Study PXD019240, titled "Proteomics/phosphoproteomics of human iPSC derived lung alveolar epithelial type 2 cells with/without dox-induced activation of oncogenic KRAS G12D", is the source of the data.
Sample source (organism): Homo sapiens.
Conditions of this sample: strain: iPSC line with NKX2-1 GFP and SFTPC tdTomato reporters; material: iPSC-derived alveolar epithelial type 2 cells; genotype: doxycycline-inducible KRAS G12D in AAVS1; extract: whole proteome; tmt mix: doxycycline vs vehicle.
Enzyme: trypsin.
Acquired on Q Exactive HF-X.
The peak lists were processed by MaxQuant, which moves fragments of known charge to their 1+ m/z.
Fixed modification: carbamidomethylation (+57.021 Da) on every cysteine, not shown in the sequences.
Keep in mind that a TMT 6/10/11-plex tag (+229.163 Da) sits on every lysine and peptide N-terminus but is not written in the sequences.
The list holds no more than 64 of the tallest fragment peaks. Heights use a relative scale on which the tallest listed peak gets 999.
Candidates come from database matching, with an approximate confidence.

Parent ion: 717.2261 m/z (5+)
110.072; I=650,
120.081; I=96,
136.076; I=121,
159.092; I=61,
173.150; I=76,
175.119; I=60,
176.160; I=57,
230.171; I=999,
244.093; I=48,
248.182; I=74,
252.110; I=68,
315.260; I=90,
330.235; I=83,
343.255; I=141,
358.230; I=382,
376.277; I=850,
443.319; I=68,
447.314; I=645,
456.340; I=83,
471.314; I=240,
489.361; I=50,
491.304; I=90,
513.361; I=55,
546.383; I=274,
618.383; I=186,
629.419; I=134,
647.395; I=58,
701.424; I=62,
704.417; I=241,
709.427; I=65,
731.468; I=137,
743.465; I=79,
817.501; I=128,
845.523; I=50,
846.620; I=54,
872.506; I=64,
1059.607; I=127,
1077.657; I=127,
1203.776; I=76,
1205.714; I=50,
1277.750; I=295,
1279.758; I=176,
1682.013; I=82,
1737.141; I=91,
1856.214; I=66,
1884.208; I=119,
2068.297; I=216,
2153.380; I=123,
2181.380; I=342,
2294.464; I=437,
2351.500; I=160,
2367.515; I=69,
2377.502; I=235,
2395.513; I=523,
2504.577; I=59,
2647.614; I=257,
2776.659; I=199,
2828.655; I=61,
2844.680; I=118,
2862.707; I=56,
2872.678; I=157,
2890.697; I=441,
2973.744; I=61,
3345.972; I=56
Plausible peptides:
* ILGPGLNKAGKFPSLLTHNENM(+15.99)VAK	98%
Mods: oxidation on M22
Precursor mass error: +0.1 ppm
Matched intensity: 58%
Cleavages seen: 12 of 24
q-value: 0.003
Organism: Homo sapiens
Fragment assignments:
y1 376.277
y2 447.314
y3 546.383
b1 343.255
b2 456.340
b3 513.361
b11 1737.141
b12 1884.208
b14 2068.297
b15 2181.380
b16 2294.464
b17 2395.513
y4-CH4SO 629.419
y5-CH4SO 743.465
y6-CH4SO 872.506
b17-H2O 2377.502
b21-NH3 2872.678
a1 315.260
a12 1856.214
a15 2153.380
a17 2367.515
int NE 244.093
int HN 252.110
H immonium 110.072
F immonium 120.081
cleaved tag 230.171